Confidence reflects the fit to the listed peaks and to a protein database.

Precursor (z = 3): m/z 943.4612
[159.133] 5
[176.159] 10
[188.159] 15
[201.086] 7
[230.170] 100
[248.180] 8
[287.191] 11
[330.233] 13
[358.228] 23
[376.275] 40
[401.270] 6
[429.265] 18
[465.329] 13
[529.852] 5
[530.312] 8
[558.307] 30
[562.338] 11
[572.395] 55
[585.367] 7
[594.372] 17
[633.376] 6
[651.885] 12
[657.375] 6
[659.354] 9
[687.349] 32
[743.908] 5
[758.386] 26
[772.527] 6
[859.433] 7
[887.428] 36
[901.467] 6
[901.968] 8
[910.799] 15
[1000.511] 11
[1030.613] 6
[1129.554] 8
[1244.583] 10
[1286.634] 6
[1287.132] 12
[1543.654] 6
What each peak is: 376.275: y1+, 572.395: y3+, 465.329: y4++, 529.852: y5++, 594.372: y6++, 651.885: y7++, 287.191: b1+, 358.228: b2+, 429.265: b3+, 558.307: b4+, 687.349: b5+, 758.386: b6+, 887.428: b7+, 1000.511: b8+, 1129.554: b9+, 1244.583: b10+, 585.367: y6-H2O++, 743.908: y9-H3PO4++, 1543.654: b13-H3PO4+, 330.233: a2+, 401.270: a3+, 530.312: a4+, 659.354: a5+, 859.433: a7+, 910.799: precursor-H3PO4+++, 201.086: internal-AE, 230.170: tag ion
Sequence: (tmt)-GAAEEAELEDS(ph)DDEEK(tmt)PVK(tmt) [99%]
Calculated monoisotopic mass: 2827.3621 Da
Precursor error: -0.1 ppm
Explained intensity: 83%
Cleavages seen: 16 of 18
Source protein: Tuftelin-interacting protein 11 (TFIP11, Q9UBB9)
Location: 88-106
Residues whose order the peaks leave open: S11-D12, P17-V18

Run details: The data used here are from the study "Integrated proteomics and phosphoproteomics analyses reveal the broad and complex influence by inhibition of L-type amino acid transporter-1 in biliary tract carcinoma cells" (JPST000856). organism=Homo sapiens. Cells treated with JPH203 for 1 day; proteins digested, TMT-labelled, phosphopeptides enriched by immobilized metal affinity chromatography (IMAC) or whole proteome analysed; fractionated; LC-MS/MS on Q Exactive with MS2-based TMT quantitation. Sample details: strain: KKU-213; material: biliary tract cancer cells; extract: IMAC phosphopeptide enrichment. Peptides were generated by digestion with trypsin. Note that the instrument was Q Exactive.